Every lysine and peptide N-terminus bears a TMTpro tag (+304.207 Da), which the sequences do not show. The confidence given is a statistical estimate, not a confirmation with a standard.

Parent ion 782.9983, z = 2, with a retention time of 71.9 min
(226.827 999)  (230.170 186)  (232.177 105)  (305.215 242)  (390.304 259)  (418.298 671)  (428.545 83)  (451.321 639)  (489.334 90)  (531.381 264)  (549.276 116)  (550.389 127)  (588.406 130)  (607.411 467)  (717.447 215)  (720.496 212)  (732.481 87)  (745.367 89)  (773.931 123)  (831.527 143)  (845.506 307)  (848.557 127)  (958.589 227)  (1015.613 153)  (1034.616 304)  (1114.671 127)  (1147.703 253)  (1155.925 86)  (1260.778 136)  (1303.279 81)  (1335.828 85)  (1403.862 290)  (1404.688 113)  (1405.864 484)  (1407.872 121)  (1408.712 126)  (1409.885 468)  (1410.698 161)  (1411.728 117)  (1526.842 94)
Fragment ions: 451.32 (y1+) | 550.39 (y2+) | 607.41 (y3+) | 720.50 (y4+) | 848.56 (y5+) | 1034.62 (y7+) | 1147.70 (y8+) | 418.30 (b1+) | 531.38 (b2+) | 588.41 (b3+) | 717.45 (b4+) | 845.51 (b5+) | 958.59 (b6+) | 1015.61 (b7+) | 1114.67 (b8+) | 831.53 (y5-NH3+) | 390.30 (a1+) | 305.22 (intact tag)
Peptide call: IIGEQLGVK, probability 99%
Chemical formula: C59[13C]14H127N13[15N]4O19 | Monoisotopic mass: 1563.9845 Da | Error: -1.6 ppm | Explained intensity: 53% | Observed mass: 1563.982 Da

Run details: The protein sample was treated with trypsin for digestion. For these measurements the instrument was Orbitrap Fusion Lumos.